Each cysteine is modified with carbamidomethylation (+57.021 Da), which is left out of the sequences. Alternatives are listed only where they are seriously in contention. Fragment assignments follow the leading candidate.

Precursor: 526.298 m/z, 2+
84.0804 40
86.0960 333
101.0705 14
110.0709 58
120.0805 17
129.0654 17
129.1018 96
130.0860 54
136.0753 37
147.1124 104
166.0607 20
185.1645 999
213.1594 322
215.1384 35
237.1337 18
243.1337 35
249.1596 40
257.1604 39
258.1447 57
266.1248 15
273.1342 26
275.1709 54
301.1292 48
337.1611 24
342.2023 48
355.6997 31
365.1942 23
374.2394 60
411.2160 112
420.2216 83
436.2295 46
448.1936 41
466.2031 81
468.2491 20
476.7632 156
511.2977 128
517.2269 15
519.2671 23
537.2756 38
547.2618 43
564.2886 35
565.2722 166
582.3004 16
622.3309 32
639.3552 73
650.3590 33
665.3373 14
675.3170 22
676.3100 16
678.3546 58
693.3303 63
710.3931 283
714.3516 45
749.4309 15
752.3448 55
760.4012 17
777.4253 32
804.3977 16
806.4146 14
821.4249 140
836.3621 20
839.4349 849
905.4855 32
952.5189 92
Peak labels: 147.1124 = y1, 275.1709 = y2, 374.2394 = y3, 511.2977 = y4, 639.3552 = y5, 710.3931 = y6, 355.6997 = y6²⁺, 839.4349 = y7, 420.2216 = y7²⁺, 952.5189 = y8, 476.7632 = y8²⁺, 213.1594 = b2, 342.2023 = b3, 678.3546 = b6, 777.4253 = b7, 905.4855 = b8, 129.1018 = y1-H2O, 130.0860 = y1-NH3, 257.1604 = y2-H2O, 258.1447 = y2-NH3, 622.3309 = y5-NH3, 821.4249 = y7-H2O, 411.2160 = y7-H2O²⁺, 468.2491 = y8-NH3²⁺, 760.4012 = b7-NH3, 185.1645 = a2, 650.3590 = a6, 749.4309 = a7, 215.1384 = internal IE-CO, 237.1337 = internal HV, 243.1337 = internal IE, 266.1248 = internal QH, 337.1611 = internal AQH, 365.1942 = internal QHV, 436.2295 = internal AQHV, 466.2031 = internal EAQH, 84.0804 = imm. K-NH3, 86.0960 = imm. L/I, 101.0705 = imm. Q, 110.0709 = imm. H
Possible identities:
1) VIEAQHVQK	confident
Theoretical neutral mass: 1050.5822 Da; Backbone bonds with an ion: 8 of 8

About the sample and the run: Species: Prevotella intermedia ATCC 25611 = DSM 20706. The sample: strain: ATCC 25611. enzyme=trypsin. Tandem mass spectra were obtained on Orbitrap Fusion Lumos.